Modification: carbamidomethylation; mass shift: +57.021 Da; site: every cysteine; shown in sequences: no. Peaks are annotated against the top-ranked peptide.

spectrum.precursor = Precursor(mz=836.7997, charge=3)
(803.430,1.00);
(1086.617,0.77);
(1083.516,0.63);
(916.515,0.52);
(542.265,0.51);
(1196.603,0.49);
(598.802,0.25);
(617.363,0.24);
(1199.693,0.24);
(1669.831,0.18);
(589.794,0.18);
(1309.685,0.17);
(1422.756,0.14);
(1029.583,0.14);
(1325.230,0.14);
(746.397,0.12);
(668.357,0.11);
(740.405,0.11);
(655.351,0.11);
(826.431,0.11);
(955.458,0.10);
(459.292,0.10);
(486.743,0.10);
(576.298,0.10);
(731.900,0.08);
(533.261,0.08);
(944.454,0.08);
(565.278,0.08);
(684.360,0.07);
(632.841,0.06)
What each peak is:
- 459.29: y5
- 533.26: b10-H2O 2+
- 542.27: b10 2+
- 589.79: b11-H2O 2+
- 598.80: b11 2+
- 617.36: y7
- 655.35: b12 2+
- 668.36: b6
- 731.90: b14-NH3 2+
- 740.41: b14 2+
- 746.40: y8
- 803.43: y9
- 826.43: b8
- 916.52: y10
- 955.46: b9
- 1029.58: y11
- 1083.52: b10
- 1086.62: y12
- 1196.60: b11
- 1199.69: y13
- 1309.69: b12
- 1422.76: b13
Putative IDs:
1. LGHNFVGTEQILLGLIGEGTGIAAK (0.99)
Theoretical neutral mass: 2507.3748 Da | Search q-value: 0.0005 | Precursor neutral mass: 2507.377 Da | Order taken from the database: L1-V6, G7-T8, G19-T20, G21-K25

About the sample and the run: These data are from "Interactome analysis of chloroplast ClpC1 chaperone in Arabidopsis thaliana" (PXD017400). Material from Arabidopsis thaliana was analysed. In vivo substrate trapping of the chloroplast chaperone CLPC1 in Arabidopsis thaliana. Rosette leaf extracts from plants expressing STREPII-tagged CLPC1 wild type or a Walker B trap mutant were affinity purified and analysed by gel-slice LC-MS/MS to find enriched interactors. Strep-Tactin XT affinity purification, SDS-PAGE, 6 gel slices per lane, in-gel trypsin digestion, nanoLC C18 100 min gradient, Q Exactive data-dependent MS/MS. Recorded for this sample: material: rosette leaf, StrepTactin affinity eluate. The proteins underwent trypsin digestion. Acquisition was done on Q Exactive.